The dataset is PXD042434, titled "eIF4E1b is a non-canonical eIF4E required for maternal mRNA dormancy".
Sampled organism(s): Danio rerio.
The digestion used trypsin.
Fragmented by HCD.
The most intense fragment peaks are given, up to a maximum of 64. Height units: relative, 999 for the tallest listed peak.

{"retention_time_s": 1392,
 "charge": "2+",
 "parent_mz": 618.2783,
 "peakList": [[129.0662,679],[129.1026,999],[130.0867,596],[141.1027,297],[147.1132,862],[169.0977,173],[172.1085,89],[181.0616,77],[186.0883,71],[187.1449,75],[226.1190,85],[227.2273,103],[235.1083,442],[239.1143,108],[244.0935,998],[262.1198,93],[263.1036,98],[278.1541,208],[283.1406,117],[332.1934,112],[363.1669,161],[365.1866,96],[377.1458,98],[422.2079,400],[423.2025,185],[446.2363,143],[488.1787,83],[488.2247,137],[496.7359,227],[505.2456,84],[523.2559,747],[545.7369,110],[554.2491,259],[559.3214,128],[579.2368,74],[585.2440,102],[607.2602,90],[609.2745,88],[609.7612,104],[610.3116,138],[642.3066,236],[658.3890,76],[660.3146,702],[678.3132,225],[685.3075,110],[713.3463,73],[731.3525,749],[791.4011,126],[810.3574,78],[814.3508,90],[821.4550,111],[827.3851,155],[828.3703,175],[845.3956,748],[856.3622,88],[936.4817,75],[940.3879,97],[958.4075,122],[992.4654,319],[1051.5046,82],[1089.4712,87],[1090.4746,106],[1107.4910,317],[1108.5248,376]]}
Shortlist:
- GADFNAHTGSMK | confident, 99%
Molecular formula: C51H78N16O18S
Monoisotopic mass: 1234.5401 Da
Error: +1.6 ppm
Intensity explained: 78%
Taxon: Danio rerio
Peak assignments: b2 = 129.0662, y1-H2O = 129.1026, y1-NH3 = 130.0867, y1 = 147.1132, int NA = 186.0883, int DF-CO = 235.1083, int HT = 239.1143, b3 = 244.0935, int FN = 262.1198, int DF = 263.1036, y2 = 278.1541, y3 = 365.1866, int DFN = 377.1458, y4 = 422.2079, y8^2+ = 423.2025, b5-NH3 = 488.1787, y9-NH3^2+ = 488.2247, y9^2+ = 496.7359, y5-H2O = 505.2456, y5 = 523.2559, y10-NH3^2+ = 545.7369, y10^2+ = 554.2491, prec-H2O^2+ = 609.2745, prec-NH3^2+ = 609.7612, y6-H2O = 642.3066, y6 = 660.3146, y7-H2O = 713.3463, y7 = 731.3525, b8 = 814.3508, y8-H2O = 827.3851, y8-NH3 = 828.3703, y8 = 845.3956, b10-H2O = 940.3879, b10 = 958.4075, y9 = 992.4654, y10-H2O = 1089.4712, y10-NH3 = 1090.4746, y10 = 1107.4910
Further peaks fit a co-eluting peptide: KGDDYVINGQK/2 at m/z 618.82, with y3 = 332.1934, y4 = 446.2363, y5 = 559.3214, y6 = 658.3890, b6 = 678.3132, b7 = 791.4011, y7 = 821.4550, y8 = 936.4817, y9 = 1051.5046, y10 = 1108.5248